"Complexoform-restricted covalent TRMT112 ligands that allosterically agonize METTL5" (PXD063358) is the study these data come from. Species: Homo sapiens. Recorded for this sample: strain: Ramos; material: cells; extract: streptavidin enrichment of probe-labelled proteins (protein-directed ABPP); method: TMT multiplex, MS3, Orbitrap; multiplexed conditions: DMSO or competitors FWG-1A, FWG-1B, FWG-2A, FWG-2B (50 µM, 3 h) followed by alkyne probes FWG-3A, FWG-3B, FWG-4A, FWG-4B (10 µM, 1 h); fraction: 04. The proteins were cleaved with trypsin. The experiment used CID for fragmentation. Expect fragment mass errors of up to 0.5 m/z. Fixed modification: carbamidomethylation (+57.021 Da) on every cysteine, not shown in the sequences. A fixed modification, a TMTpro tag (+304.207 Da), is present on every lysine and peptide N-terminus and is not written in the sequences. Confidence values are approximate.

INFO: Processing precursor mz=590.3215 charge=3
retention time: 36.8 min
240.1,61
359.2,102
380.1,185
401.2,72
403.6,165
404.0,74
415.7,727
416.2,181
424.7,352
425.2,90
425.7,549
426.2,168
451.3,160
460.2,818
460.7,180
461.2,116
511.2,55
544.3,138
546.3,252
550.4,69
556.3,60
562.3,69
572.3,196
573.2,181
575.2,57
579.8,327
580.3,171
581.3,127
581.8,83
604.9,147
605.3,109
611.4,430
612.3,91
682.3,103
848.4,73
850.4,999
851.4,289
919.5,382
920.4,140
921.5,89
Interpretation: DAQASAAPAAPLPER
Confidence: 90%
Modified residues: only the fixed ones
Monoisotopic mass: 1767.9440 Da
Precursor error: -0.8 ppm
Intensity explained: 57%
Bonds covered: 5 of 14
Protein: Equilibrative nucleoside transporter 1 (SLC29A1, Q99808)
Location: 59-73
Taxon: Homo sapiens
Order not fixed by the main ion series: D1-A6, P8-A9, P11-L12, P13-R15
Peak identities: 401.2 is y3; 611.4 is y5; 682.3 is y6; 850.4 is y8; 425.7 is y8^2; 848.4 is b6; 424.7 is b6^2; 919.5 is b7; 460.2 is b7^2; 544.3 is b9^2; 579.8 is b10^2; 451.3 is b7-18^2; 612.3 is y5 iso1; 851.4 is y8 iso1; 920.4 is b7 iso1